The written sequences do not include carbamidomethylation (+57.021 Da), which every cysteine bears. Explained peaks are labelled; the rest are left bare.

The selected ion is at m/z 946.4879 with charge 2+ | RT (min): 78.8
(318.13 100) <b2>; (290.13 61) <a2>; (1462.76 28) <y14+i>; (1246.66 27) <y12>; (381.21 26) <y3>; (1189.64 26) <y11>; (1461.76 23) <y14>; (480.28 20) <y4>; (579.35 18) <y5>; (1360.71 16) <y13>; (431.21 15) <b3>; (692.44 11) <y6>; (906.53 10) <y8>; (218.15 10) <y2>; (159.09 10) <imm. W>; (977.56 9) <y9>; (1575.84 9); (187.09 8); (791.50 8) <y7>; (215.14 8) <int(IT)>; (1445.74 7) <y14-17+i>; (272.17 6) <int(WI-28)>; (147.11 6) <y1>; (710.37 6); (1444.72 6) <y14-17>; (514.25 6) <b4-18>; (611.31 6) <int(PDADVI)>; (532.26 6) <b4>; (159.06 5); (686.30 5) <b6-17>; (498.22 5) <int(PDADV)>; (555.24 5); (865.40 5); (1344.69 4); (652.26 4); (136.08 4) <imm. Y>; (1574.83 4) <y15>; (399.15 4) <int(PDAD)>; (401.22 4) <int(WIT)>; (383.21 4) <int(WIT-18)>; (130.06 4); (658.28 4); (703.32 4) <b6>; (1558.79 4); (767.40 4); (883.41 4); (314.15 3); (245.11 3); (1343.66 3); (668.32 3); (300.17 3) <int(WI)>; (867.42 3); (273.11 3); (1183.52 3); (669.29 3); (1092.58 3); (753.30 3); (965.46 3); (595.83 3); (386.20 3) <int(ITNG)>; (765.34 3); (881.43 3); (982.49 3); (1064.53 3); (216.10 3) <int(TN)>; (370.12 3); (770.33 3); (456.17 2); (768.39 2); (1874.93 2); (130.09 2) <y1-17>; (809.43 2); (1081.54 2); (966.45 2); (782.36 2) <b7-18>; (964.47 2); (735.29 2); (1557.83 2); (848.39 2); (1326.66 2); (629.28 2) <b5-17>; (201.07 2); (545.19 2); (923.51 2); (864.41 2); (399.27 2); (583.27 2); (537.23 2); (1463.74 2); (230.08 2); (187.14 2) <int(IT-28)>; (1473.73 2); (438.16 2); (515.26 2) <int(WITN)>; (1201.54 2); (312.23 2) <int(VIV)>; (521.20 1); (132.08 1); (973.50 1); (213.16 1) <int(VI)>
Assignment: MWITNGPDADVIVVYAK (99%)
PTMs: none | Elemental formula: C87H134N20O25S | Monoisotopic mass: 1890.9550 Da | Share of listed intensity explained: 76% | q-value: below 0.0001 | Taxon: Sordaria macrospora | Precursor neutral mass: 1890.961 Da

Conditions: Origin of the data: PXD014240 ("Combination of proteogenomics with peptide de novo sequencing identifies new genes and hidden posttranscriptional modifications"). The sample analysed here came from Sordaria macrospora. The sample: strain: R19027 (wild type); genotype: wild type; genome: PRJNA391581; material: mycelium; time: 7 days; medium: BMM liquid medium; method: trypsin digestion, pH 8. The proteins underwent trypsin digestion.